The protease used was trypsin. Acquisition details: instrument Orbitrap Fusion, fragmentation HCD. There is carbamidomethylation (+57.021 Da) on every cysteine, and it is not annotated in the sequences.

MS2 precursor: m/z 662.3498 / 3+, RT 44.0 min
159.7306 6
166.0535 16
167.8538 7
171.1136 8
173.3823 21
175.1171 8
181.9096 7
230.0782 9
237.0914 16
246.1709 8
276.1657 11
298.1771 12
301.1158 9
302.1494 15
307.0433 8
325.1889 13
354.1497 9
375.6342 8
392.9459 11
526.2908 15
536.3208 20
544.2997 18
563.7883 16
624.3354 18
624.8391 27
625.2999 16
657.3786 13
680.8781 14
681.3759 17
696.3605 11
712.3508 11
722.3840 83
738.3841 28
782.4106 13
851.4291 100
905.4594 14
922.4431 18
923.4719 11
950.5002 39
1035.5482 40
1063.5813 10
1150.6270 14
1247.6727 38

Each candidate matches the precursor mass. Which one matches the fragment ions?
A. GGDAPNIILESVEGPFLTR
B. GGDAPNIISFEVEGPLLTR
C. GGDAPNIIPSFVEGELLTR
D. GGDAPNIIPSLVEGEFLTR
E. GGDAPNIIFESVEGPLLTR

The answer is GGDAPNIIPSLVEGEFLTR, option D.

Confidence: secure
Assigned peaks: y1+ 175.1171, y2+ 276.1657, y4+ 536.3208, y6+ 722.3840, y7+ 851.4291, y8+ 950.5002, y9+ 1063.5813, y10+ 1150.6270, y11+ 1247.6727, y11++ 624.3354, y12++ 680.8781, b3+ 230.0782, b4+ 301.1158, b7+ 625.2999, b8+ 738.3841, b11+ 1035.5482, int(IPS) 298.1771, int(PNI) 325.1889, int(PSLVE) 526.2908, y12++ iso1 681.3759